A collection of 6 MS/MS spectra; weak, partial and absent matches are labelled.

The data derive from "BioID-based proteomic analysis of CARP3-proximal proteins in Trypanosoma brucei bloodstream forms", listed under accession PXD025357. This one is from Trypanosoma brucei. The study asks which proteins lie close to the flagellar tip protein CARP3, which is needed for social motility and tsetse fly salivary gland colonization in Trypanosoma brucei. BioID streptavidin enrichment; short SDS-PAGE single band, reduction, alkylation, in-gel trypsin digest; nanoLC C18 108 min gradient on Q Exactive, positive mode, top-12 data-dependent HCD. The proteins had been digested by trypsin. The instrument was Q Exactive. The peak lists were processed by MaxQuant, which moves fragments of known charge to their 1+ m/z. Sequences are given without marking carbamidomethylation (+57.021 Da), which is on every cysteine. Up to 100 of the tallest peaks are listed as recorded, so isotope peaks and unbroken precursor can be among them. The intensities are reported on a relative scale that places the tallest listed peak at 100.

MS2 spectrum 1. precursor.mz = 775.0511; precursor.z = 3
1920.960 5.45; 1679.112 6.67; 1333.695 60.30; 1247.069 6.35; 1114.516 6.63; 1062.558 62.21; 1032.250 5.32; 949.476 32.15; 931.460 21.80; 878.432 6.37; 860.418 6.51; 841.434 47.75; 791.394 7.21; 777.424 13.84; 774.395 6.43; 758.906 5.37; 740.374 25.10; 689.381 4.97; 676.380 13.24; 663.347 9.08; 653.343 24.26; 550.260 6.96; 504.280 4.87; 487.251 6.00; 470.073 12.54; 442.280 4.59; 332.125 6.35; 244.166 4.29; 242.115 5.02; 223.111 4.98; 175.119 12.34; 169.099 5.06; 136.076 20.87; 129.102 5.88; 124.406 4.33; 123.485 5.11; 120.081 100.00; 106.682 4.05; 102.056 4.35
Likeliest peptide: (-17.03)-QTISHLAGSALFDSATSFAM(+15.99)IR (almost certain)
Bonds covered: 11 of 21; Measured neutral mass: 2322.131 Da
Marked peaks:
imm(F)	120.081
y1	175.119
b5	550.260
y5	653.343
b6	663.347
y6-CH4SO	676.380
y6	740.374
y7-CH4SO	777.424
b8	791.394
y7	841.434
b9-H2O	860.418
b9	878.432
b10-H2O	931.460
b10	949.476
b11	1062.558
y10	1114.516

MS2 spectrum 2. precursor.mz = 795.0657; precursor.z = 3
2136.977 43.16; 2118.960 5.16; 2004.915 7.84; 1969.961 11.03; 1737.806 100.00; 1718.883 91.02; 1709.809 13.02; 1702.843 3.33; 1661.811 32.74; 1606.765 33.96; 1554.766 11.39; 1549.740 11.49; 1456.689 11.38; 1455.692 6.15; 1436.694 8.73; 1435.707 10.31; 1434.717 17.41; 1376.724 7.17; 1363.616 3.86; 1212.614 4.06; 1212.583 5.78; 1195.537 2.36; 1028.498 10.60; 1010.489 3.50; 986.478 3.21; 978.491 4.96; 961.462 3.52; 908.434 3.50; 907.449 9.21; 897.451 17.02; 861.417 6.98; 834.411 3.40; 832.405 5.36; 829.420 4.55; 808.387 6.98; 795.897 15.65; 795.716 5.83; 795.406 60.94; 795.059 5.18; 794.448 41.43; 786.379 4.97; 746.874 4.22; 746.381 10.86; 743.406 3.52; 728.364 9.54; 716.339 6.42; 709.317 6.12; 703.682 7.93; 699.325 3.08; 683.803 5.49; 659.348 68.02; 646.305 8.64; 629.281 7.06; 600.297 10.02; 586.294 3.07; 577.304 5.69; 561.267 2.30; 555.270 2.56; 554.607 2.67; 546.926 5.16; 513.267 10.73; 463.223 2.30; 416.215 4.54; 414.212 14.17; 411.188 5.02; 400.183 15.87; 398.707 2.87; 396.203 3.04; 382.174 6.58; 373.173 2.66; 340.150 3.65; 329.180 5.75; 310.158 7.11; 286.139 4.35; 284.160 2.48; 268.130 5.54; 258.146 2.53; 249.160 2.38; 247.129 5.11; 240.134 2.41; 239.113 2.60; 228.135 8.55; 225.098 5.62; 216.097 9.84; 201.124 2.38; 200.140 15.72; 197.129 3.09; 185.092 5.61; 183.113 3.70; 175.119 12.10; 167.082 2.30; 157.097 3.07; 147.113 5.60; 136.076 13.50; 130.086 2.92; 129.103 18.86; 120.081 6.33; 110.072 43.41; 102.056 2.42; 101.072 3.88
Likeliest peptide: LYHSSQLVGGEALMTHPVSGGSR (almost certain)
Bonds covered: 11 of 22; Measured neutral mass: 2382.175 Da
Marked peaks:
imm(Q)	101.072
imm(E)	102.056
imm(H)	110.072
imm(Y)	136.076
y1	175.119
a2	249.160
int. PVS	284.160
int. SQL	329.180
b3-H2O	396.203
y8++	398.707
b3	414.212
int. SSQL	416.215
y5	463.223
b11++	586.294
y7	659.348
b6	716.339
y15++	728.364
b7	829.420
y9	897.451
y10-H2O	1010.489
y10	1028.498
y12	1212.614
y15	1455.692
y16	1554.766
y20	1969.961

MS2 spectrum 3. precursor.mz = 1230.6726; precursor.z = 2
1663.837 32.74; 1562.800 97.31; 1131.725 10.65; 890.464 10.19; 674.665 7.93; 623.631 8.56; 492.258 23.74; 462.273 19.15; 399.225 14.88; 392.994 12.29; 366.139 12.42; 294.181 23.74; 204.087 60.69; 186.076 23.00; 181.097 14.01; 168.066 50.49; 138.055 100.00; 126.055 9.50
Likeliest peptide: ISVPTLSVTPTVLDFGLVEPGYR (about even)
Measured neutral mass: 2459.331 Da
Marked peaks:
int. PTLS	399.225
y4	492.258
y8	890.464
y14	1562.800
y15	1663.837

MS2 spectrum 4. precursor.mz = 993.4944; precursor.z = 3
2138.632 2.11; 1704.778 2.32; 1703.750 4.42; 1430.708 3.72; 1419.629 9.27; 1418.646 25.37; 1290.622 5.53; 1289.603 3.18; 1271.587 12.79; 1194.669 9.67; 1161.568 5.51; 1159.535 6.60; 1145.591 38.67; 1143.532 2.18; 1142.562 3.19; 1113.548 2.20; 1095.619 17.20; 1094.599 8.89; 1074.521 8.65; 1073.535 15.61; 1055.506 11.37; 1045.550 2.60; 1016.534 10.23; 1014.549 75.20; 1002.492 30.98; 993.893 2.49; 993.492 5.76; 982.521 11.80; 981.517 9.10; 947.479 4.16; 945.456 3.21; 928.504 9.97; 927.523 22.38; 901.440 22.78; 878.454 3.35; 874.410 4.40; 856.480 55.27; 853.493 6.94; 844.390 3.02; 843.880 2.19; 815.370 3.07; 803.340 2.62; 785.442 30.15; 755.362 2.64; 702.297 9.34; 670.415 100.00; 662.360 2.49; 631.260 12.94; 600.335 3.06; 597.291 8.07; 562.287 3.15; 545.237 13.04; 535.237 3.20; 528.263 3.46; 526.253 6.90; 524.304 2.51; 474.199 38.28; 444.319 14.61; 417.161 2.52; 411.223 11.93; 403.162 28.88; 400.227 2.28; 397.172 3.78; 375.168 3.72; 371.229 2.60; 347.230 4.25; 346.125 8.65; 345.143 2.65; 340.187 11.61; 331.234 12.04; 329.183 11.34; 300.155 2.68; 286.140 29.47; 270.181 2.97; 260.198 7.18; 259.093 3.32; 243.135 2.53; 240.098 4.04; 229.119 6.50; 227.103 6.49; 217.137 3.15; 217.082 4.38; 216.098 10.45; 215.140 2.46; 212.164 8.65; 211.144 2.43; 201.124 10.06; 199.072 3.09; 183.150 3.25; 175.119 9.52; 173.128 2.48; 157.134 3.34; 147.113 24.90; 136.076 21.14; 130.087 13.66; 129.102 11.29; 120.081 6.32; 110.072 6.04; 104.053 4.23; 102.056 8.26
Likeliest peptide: QQYAADKLTASEELGDLMSAADPELAIK (highly likely)
Bonds covered: 10 of 27; Measured neutral mass: 2977.461 Da
Marked peaks:
imm(E)	102.056
imm(M)	104.053
y1-H2O	129.102
y1-NH3	130.087
imm(Y)	136.076
y1	147.113
int. SE-H2O	199.072
int. DL-CO	201.124
int. LT	215.140
int. SE	217.082
int. PE	227.103
int. DL	229.119
b2-NH3	240.098
int. EL	243.135
int. EE	259.093
y2	260.198
int. LGD	286.140
int. ELG	300.155
y3	331.234
int. PEL	340.187
int. SAAD	345.143
int. SEE	346.125
b3-NH3	403.162
int. PELA	411.223
int. ASEE	417.161
y4	444.319
b4-NH3	474.199
b5-NH3	545.237
y6	670.415
y7	785.442
y8	856.480
y9	927.523
precursor+++	993.492
b9-NH3	1002.492
y10	1014.549
b10-NH3	1073.535
y11	1145.591
b12-NH3	1289.603
b13-NH3	1418.646

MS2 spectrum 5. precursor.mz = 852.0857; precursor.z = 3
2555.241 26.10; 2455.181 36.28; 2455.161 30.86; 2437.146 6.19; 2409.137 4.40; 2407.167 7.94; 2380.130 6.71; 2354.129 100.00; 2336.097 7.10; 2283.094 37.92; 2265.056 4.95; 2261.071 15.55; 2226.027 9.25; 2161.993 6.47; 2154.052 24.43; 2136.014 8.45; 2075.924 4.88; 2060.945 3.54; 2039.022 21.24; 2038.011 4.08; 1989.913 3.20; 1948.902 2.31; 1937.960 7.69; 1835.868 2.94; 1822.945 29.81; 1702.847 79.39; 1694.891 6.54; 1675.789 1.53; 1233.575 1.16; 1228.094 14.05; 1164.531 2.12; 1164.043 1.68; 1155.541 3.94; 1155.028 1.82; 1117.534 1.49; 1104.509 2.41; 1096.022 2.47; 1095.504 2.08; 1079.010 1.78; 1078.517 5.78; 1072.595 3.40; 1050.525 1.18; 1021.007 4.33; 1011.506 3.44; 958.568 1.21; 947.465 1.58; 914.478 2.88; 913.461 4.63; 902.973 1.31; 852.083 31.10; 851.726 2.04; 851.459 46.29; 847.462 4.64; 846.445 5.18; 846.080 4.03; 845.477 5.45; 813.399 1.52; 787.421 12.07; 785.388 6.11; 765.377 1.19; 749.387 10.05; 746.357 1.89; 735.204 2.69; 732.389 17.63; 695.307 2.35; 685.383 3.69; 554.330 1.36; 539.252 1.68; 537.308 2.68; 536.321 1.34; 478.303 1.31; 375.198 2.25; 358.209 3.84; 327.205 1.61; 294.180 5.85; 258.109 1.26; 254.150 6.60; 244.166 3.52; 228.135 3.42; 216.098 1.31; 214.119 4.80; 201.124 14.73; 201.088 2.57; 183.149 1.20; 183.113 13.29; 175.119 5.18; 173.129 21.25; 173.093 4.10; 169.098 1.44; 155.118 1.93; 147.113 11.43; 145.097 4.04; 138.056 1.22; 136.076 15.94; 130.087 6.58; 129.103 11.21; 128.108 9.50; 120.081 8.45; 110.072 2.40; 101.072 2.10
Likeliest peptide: VTAEDTDEGFRPTSGRVEEIAFK (almost certain)
Bonds covered: 12 of 22; Measured neutral mass: 2553.235 Da
Marked peaks:
imm(F)	120.081
y1-H2O	129.103
y1-NH3	130.087
int. TA-CO	145.097
y1	147.113
int. TA	173.093
a2	173.129
y3++	183.113
int. AE	201.088
b2	201.124
a3	244.166
b3-H2O	254.150
y2	294.180
y4	478.303
precursor-H2O+++	846.080
y15++	847.462
precursor+++	852.083
y16-H2O++	902.973
y18-NH3++	1011.506
y22++	1228.094
y16	1822.945
y17	1937.960
y18	2039.022
y19	2154.052
b21	2261.071
y20	2283.094
y21	2354.129
y22	2455.181

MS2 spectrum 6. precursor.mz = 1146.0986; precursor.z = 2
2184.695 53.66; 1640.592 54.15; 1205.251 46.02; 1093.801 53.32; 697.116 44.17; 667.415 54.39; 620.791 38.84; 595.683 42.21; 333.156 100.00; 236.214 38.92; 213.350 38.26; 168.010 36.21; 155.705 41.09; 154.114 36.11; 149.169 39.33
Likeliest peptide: NAFVNVALPFMAFSDPIAAPAK (about even)
Measured neutral mass: 2290.183 Da
Marked peaks:
b3	333.156
y7	667.415